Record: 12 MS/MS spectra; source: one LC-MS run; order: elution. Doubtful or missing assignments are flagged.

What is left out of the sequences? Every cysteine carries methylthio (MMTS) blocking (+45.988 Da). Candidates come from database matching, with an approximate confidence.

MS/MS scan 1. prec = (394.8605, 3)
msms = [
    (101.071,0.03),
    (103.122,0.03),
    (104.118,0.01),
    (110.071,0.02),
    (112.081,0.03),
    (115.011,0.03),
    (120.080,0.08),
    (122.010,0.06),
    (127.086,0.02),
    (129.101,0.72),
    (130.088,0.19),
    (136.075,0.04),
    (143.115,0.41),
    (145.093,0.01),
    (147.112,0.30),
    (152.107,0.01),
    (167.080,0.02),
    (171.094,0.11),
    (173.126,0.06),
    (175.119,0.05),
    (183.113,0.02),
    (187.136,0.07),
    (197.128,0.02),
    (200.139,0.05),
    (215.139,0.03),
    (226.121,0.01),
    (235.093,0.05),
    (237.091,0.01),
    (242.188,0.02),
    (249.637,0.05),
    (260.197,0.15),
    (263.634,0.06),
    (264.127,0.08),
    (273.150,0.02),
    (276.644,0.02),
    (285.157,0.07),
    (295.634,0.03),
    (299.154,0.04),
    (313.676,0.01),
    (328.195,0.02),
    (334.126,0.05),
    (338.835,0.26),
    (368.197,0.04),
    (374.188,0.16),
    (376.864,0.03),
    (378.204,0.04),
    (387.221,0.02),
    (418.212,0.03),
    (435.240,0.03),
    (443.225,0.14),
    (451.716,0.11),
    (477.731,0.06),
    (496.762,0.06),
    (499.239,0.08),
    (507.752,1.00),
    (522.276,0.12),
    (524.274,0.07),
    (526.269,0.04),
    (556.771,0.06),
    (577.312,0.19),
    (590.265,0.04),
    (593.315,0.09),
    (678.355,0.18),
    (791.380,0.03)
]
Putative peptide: AKQDM(ox)ACLLK
Conf.: firm, 99%
Peak labels: Q immonium at 101.071 | y1-H2O at 129.101 | y1-NH3 at 130.088 | y1 at 147.112 | b2-NH3 at 183.113 | b2 at 200.139 | y2-H2O at 242.188 | y2 at 260.197 | b5²⁺ at 295.634 | b3 at 328.195 | b4 at 443.225 | y4 at 522.276 | b5 at 590.265 | y5 at 593.315 | y7-CH4SO at 791.380

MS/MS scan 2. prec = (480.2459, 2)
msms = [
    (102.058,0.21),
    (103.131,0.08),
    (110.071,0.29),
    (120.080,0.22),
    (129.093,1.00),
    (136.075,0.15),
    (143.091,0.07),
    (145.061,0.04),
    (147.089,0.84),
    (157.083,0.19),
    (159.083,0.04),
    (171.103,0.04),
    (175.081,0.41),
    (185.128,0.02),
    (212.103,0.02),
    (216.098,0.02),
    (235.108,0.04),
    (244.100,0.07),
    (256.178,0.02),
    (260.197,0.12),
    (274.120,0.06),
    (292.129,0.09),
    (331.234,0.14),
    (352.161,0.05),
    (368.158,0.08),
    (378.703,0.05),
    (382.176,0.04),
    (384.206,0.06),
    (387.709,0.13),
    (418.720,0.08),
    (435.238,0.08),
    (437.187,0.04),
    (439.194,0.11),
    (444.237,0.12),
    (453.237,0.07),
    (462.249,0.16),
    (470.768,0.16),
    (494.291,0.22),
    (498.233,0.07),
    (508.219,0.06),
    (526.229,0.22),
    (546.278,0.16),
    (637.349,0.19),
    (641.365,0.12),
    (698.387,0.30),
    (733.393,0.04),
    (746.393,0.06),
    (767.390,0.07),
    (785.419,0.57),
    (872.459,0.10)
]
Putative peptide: SSSGFYAIK
Conf.: firm, 99%
From protein: Cell wall protein CWP1 (CWP1, P28319)
Location: 106-114
Organism: Saccharomyces cerevisiae
Peak labels: F immonium at 120.080 | Y immonium at 136.075 | y2 at 260.197 | int. SGF-H2O at 274.120 | int. SGF at 292.129 | y3 at 331.234 | int. GFY at 368.158 | int. FYA at 382.176 | y7-H2O²⁺ at 384.206 | int. GFYA at 439.194 | y5 at 641.365 | y6 at 698.387 | y7 at 785.419 | y8 at 872.459

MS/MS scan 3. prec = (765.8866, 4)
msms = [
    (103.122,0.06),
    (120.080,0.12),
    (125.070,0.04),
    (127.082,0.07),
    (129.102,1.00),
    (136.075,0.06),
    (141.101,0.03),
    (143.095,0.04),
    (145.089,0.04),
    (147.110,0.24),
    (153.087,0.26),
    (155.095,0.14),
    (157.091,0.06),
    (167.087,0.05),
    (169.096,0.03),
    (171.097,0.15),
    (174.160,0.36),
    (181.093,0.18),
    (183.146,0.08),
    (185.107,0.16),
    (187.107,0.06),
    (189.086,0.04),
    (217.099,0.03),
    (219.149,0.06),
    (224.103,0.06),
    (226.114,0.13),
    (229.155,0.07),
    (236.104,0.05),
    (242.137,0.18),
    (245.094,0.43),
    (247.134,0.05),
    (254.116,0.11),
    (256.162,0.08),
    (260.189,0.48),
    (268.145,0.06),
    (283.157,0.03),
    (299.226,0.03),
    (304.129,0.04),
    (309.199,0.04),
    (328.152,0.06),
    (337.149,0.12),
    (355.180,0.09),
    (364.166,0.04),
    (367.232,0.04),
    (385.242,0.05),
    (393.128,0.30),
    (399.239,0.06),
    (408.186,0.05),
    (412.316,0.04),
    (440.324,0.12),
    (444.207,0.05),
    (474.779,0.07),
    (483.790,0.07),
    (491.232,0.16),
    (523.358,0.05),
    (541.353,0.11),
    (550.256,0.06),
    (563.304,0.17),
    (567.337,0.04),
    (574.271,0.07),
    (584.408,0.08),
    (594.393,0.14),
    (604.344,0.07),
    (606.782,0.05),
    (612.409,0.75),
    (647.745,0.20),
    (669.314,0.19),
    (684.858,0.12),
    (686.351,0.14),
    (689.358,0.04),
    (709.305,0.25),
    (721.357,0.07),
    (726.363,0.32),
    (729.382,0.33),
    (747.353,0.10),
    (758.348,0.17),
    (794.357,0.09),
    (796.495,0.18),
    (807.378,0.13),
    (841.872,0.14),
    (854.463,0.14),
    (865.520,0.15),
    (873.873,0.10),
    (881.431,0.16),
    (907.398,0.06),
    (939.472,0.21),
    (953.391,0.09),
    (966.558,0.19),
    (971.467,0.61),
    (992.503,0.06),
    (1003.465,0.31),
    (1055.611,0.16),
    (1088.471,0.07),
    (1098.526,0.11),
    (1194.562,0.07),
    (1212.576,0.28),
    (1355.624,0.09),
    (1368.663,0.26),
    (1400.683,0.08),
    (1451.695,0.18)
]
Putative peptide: KVVITAPSSTAPM(ox)FVM(ox)GVNEDKYTSDLK
Conf.: good, 90%
From protein: Glyceraldehyde-3-phosphate dehydrogenase (TDH3, A6ZUK2)
Location: 116-143
Organism: Saccharomyces cerevisiae
Peak labels: F immonium at 120.080 | y1-H2O at 129.102 | Y immonium at 136.075 | y1 at 147.110 | int. VITA at 385.242 | b4 at 440.324 | int. PSSTA at 444.207 | b10-H2O²⁺ at 483.790 | int. PM(ox)FV at 491.232 | b5-H2O at 523.358 | y5 at 563.304 | b6-H2O at 594.393 | b6 at 612.409 | y17³⁺ at 669.314 | y6 at 726.363 | y13²⁺ at 758.348 | b8 at 796.495 | y7 at 854.463 | b9-H2O at 865.520 | y15²⁺ at 881.431 | b10-H2O at 966.558 | y17-CH4SO²⁺ at 971.467 | y17²⁺ at 1003.465 | b11 at 1055.611 | y9 at 1098.526 | y10-H2O at 1194.562 | y10 at 1212.576 | y12 at 1368.663 | y13-CH4SO at 1451.695

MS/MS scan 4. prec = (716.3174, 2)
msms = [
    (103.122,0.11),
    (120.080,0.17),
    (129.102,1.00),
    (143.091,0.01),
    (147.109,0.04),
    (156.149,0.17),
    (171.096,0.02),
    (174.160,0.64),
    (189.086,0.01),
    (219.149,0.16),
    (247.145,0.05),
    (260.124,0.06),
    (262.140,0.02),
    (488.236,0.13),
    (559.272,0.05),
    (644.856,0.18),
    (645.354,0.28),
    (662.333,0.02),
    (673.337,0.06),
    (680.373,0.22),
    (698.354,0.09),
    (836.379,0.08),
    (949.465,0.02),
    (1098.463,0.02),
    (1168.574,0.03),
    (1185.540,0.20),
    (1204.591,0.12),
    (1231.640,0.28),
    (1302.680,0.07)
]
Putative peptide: FVSCIYNAPEDK
Conf.: firm, 99%
From protein: ATP phosphoribosyltransferase (HIS1, P00498)
Location: 225-236
Organism: Saccharomyces cerevisiae
Peak labels: F immonium at 120.080 | y1-H2O at 129.102 | a2 at 219.149 | b2 at 247.145 | y2 at 262.140 | y4 at 488.236 | y5 at 559.272 | y7 at 836.379 | y8 at 949.465 | y9 at 1098.463

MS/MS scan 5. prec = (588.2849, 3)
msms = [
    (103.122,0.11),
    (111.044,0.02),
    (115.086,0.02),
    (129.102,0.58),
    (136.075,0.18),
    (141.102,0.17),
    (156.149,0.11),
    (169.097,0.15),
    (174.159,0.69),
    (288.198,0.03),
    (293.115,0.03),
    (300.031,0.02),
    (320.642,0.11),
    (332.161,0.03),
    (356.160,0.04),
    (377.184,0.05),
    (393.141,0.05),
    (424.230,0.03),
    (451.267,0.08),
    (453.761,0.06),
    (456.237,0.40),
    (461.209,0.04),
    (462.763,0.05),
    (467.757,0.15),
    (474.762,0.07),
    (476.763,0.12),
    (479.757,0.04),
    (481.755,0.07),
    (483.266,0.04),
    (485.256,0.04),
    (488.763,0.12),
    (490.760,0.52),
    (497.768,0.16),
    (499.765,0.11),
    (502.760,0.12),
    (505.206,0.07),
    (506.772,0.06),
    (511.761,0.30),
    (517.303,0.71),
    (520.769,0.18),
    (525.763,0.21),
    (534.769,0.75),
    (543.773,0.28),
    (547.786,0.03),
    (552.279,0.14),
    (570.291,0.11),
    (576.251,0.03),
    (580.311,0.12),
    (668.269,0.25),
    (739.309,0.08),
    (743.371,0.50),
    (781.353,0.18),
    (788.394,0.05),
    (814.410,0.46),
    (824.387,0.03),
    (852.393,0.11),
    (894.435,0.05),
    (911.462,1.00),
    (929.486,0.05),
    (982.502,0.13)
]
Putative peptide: M(ox)KNDYLAPAYEYLR
Conf.: firm, 99%
From protein: Glucan 1,3-beta-glucosidase I/II (EXG1, P23776)
Location: 243-256
Organism: Saccharomyces cerevisiae
Peak labels: Y immonium at 136.075 | y2 at 288.198 | int. PAY at 332.161 | int. NDY at 393.141 | y3 at 451.267 | y7²⁺ at 456.237 | b4 at 505.206 | y4 at 580.311 | b5 at 668.269 | y5 at 743.371 | b6 at 781.353 | b7-CH4SO at 788.394 | y6 at 814.410 | b7 at 852.393 | y7-NH3 at 894.435 | y7 at 911.462 | y8 at 982.502

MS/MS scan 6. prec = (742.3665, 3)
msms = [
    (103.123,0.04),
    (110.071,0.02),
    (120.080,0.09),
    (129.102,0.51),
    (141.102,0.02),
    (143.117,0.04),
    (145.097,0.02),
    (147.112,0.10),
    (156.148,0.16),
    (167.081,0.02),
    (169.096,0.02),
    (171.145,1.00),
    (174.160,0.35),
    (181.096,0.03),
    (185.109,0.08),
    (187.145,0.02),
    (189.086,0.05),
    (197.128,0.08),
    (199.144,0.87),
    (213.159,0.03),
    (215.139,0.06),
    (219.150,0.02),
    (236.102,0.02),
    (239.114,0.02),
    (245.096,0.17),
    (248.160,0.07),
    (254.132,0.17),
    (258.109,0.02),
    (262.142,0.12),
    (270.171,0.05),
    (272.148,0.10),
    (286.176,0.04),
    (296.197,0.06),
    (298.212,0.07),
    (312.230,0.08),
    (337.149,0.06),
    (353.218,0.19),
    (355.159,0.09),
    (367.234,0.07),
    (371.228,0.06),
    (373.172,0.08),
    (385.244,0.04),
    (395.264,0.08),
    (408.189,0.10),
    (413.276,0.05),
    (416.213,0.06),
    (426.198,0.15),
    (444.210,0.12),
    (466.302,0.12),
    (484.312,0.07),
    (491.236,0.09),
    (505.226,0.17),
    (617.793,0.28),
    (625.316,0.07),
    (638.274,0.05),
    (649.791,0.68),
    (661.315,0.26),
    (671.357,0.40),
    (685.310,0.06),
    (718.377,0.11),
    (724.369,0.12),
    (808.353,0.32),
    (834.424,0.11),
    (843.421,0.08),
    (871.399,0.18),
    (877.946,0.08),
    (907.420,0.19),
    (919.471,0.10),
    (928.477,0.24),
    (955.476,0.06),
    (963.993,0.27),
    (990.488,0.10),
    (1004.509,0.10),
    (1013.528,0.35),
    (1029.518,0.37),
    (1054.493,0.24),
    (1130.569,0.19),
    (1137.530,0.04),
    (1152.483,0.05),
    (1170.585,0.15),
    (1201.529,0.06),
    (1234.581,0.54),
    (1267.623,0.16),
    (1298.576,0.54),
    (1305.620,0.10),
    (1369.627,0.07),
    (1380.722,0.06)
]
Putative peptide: VVITAPSSTAPM(ox)FVM(ox)GVNEDK
Conf.: firm, 99%
From protein: Glyceraldehyde-3-phosphate dehydrogenase (TDH3, A6ZUK2)
Location: 117-137
Organism: Saccharomyces cerevisiae
Peak labels: F immonium at 120.080 | y1-H2O at 129.102 | y1 at 147.112 | b2 at 199.144 | y2 at 262.142 | int. ITA at 286.176 | b3 at 312.230 | y3-H2O at 373.172 | int. VITA at 385.244 | b4-H2O at 395.264 | b4 at 413.276 | int. PSSTA at 444.210 | b5-H2O at 466.302 | b5 at 484.312 | int. PM(ox)FV at 491.236 | y4 at 505.226 | y11-CH4SO²⁺ at 617.793 | y11²⁺ at 649.791 | y6 at 661.315 | y12²⁺ at 685.310 | y7 at 808.353 | y8-CH4SO at 843.421 | y16²⁺ at 871.399 | y8 at 907.420 | y9-CH4SO at 990.488 | y9 at 1054.493 | y10-CH4SO at 1137.530 | y10 at 1201.529 | y11-CH4SO at 1234.581 | y11 at 1298.576 | y12-CH4SO at 1305.620 | y12 at 1369.627

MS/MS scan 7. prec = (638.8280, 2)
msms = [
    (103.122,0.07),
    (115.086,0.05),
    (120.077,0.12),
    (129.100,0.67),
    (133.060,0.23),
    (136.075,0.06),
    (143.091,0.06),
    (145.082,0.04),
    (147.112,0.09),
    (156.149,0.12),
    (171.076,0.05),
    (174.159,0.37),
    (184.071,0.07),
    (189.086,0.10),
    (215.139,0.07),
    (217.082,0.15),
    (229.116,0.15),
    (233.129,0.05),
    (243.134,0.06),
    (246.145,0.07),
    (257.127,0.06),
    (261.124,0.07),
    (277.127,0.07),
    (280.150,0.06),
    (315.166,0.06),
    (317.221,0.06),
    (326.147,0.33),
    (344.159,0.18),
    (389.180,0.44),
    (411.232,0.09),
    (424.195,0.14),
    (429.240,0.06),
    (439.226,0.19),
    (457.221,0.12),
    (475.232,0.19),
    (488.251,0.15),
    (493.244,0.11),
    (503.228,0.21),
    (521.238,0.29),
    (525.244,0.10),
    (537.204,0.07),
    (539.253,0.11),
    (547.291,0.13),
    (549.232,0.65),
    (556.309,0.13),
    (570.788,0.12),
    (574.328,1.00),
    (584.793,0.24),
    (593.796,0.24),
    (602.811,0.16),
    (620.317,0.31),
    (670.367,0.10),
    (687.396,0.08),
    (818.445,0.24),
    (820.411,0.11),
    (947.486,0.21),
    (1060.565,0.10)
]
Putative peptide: TDLEMQIEGLK
Conf.: good, 90%
From protein: Keratin, type I cytoskeletal 16 (KRT16, P08779)
Location: 235-245
Organism: Homo sapiens
Peak labels: y1 at 147.112 | a2 at 189.086 | b2 at 217.082 | y3 at 317.221 | y4-NH3 at 429.240 | y6 at 687.396 | y7 at 818.445 | y8 at 947.486 | y9 at 1060.565

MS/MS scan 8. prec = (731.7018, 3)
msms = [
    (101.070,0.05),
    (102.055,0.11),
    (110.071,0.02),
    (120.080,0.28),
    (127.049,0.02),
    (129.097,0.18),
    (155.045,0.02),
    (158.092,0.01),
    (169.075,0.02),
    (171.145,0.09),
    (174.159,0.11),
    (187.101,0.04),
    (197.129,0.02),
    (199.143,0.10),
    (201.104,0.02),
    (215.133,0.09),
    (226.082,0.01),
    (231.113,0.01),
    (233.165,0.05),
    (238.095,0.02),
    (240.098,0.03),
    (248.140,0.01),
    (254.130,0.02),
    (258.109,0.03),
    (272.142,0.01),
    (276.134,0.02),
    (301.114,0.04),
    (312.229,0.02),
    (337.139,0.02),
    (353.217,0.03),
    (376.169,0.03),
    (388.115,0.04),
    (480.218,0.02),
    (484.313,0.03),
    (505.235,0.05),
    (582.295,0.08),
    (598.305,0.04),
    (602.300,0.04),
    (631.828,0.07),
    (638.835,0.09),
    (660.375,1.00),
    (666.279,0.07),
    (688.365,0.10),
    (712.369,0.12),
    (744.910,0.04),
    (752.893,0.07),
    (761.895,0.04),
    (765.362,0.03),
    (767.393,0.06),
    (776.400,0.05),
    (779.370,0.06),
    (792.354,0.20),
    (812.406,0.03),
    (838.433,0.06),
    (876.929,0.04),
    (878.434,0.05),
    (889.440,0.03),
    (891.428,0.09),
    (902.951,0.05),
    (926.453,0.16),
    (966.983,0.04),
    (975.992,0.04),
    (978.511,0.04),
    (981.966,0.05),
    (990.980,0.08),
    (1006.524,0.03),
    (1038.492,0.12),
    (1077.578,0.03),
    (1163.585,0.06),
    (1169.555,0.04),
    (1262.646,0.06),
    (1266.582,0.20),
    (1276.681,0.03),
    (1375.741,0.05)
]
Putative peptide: VVITAPSSTAPMFVMGVNEDK
Conf.: good, 90%
From protein: Glyceraldehyde-3-phosphate dehydrogenase (TDH3, A6ZUK2)
Location: 117-137
Organism: Saccharomyces cerevisiae
Peak labels: E immonium at 102.055 | F immonium at 120.080 | b2 at 199.143 | b3 at 312.229 | int. PMF at 376.169 | b5 at 484.313 | y4 at 505.235 | y7 at 792.354 | y8 at 891.428 | y9 at 1038.492 | y10 at 1169.555 | y11 at 1266.582

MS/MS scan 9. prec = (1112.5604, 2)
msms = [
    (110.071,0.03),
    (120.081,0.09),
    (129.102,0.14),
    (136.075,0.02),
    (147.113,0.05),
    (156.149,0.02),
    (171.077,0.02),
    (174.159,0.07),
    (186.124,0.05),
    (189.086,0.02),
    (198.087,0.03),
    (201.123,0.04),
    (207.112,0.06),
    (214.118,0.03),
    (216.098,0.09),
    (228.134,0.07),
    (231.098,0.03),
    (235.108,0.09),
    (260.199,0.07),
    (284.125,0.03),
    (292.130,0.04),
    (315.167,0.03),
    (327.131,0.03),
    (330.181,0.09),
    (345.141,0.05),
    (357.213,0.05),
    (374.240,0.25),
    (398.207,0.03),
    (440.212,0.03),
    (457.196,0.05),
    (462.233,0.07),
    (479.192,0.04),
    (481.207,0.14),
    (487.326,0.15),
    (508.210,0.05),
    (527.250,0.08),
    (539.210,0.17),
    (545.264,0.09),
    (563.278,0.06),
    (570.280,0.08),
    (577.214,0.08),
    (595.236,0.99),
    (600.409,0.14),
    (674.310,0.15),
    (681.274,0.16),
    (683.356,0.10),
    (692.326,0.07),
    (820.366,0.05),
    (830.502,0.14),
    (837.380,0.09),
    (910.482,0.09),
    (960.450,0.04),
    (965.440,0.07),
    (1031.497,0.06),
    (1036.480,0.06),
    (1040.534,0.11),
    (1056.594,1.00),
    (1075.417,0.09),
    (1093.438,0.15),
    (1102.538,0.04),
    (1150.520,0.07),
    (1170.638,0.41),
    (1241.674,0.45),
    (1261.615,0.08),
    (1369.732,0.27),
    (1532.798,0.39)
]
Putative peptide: FSLNTEYQANPETELINLK
Conf.: firm, 99%
From protein: Invertase 2 (SUC2, P00724)
Location: 332-350
Organism: Saccharomyces cerevisiae
Peak labels: F immonium at 120.081 | y1-H2O at 129.102 | Y immonium at 136.075 | y1 at 147.113 | int. NT-H2O at 198.087 | int. SL at 201.123 | a2 at 207.112 | int. NT at 216.098 | int. LN at 228.134 | int. TE at 231.098 | b2 at 235.108 | y2 at 260.199 | int. YQ at 292.130 | int. SLN at 315.167 | int. NTE-H2O at 327.131 | b3-H2O at 330.181 | int. NTE at 345.141 | y3-NH3 at 357.213 | y3 at 374.240 | int. PETE at 457.196 | b4 at 462.233 | y4 at 487.326 | b5 at 563.278 | int. PETEL at 570.280 | y5 at 600.409 | b6-H2O at 674.310 | b6 at 692.326 | y7 at 830.502 | b7-H2O at 837.380 | b8-H2O at 965.440 | b9-H2O at 1036.480 | y9 at 1056.594 | b10-H2O at 1150.520 | y10 at 1170.638 | y11 at 1241.674 | y12 at 1369.732 | y13 at 1532.798

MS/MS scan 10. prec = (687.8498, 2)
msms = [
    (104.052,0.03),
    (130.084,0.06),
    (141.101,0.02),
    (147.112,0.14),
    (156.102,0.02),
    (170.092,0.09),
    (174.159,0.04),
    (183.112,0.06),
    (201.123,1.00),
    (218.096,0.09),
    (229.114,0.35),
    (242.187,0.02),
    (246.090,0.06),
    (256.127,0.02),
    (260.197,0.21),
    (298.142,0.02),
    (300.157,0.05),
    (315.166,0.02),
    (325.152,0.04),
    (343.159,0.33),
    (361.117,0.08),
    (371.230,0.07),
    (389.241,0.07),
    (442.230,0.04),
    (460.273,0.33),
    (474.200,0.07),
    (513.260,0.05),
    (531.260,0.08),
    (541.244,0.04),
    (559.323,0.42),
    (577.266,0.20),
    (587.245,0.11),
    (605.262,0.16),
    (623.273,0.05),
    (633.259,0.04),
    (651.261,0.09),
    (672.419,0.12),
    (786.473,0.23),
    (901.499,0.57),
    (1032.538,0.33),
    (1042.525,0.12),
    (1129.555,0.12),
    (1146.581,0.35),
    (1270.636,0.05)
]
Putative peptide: EVNGLSLEEAWK
Conf.: speculative, 35%
Peak labels: y1-NH3 at 130.084 | y1 at 147.112 | a2 at 201.123 | b2 at 229.114 | a3 at 315.166 | b3-H2O at 325.152 | b3 at 343.159 | int. GLSL at 371.230 | b5 at 513.260 | y9 at 1032.538 | b10 at 1042.525 | y10-NH3 at 1129.555 | y10 at 1146.581

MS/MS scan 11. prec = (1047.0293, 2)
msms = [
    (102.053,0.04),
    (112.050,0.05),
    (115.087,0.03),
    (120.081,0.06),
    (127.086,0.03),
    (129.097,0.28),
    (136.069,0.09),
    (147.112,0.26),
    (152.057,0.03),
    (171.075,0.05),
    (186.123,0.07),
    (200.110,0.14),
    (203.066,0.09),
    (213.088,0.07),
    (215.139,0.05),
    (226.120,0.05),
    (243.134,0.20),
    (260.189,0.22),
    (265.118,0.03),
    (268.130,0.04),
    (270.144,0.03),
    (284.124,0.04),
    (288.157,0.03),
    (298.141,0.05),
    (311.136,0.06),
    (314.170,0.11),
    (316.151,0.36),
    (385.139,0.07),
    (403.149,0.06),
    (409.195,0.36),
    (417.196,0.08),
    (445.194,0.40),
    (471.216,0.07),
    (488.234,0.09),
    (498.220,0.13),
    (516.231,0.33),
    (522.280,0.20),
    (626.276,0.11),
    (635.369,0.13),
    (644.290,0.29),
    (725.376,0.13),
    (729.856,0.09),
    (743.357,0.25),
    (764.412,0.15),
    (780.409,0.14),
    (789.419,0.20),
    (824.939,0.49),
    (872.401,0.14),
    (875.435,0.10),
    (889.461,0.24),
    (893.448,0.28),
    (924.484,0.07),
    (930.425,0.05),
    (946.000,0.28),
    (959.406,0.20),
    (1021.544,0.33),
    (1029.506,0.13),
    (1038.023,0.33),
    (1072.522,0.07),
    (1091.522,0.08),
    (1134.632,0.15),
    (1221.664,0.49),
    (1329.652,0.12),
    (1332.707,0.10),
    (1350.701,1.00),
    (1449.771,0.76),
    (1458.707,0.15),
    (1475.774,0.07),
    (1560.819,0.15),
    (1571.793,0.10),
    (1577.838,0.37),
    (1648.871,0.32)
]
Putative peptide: SDLEAQVESLKEELLCLK
Conf.: tentative, 50%
Close rivals: SDLEAQVESLKEELICLK [tentative, 50%]
Peak labels, taking the likeliest candidate: y1 at 147.112 | b2 at 203.066 | int. LE-CO at 215.139 | int. LE at 243.134 | a3 at 288.157 | b3-H2O at 298.141 | int. LEA at 314.170 | b3 at 316.151 | y3 at 409.195 | a4 at 417.196 | b4 at 445.194 | a5 at 488.234 | b5-H2O at 498.220 | b5 at 516.231 | y4 at 522.280 | b6-H2O at 626.276 | y5 at 635.369 | b6 at 644.290 | b13²⁺ at 729.856 | b7 at 743.357 | y6 at 764.412 | y13-H2O²⁺ at 780.409 | y13²⁺ at 789.419 | y14²⁺ at 824.939 | b8 at 872.401 | y7-H2O at 875.435 | y15²⁺ at 889.461 | y7 at 893.448 | y16²⁺ at 946.000 | y8 at 1021.544 | precursor-H2O²⁺ at 1038.023 | b10 at 1072.522 | y9 at 1134.632 | y10 at 1221.664 | b12 at 1329.652 | y11-H2O at 1332.707 | y11 at 1350.701 | y12 at 1449.771 | b13 at 1458.707 | y13-NH3 at 1560.819 | b14 at 1571.793 | y13 at 1577.838 | y14 at 1648.871

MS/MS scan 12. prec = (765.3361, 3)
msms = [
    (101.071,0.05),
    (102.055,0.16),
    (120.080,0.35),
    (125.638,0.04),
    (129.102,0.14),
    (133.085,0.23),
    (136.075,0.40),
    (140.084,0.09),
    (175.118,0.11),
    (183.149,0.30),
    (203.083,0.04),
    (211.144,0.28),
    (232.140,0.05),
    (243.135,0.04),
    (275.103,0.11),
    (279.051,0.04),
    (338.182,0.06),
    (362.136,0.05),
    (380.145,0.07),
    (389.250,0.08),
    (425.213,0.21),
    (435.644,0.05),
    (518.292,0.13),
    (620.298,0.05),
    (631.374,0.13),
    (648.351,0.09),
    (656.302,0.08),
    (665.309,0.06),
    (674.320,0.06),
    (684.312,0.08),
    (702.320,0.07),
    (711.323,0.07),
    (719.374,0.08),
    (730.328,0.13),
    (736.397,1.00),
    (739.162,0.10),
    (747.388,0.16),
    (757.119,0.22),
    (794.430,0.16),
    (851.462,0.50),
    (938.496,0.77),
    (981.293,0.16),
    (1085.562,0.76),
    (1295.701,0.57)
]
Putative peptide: QCCESNLEPLFSGYIETLR
Conf.: firm, 99%
Peak labels: a1 at 101.071 | E immonium at 102.055 | F immonium at 120.080 | Y immonium at 136.075 | y1 at 175.118 | int. PL-CO at 183.149 | int. PL at 211.144 | int. LE at 243.135 | y3 at 389.250 | y4 at 518.292 | y5 at 631.374 | y11²⁺ at 648.351 | b6-H2O at 739.162 | y6 at 794.430 | y7 at 851.462 | y8 at 938.496 | b8-H2O at 981.293 | y9 at 1085.562 | y11 at 1295.701

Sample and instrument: Biological source: Saccharomyces cerevisiae. The study compares the probiotic properties of two Saccharomyces cerevisiae strains with a commercial probiotic yeast (S. boulardii) and characterises their extracellular vesicles. The vesicles were isolated by multistep filtration and their protein cargo was profiled by LC-MS/MS to find extracellular vesicle marker proteins. Conditions of this sample: material: extracellular vesicles. Proteins were digested with trypsin. MS/MS acquired on Q Exactive.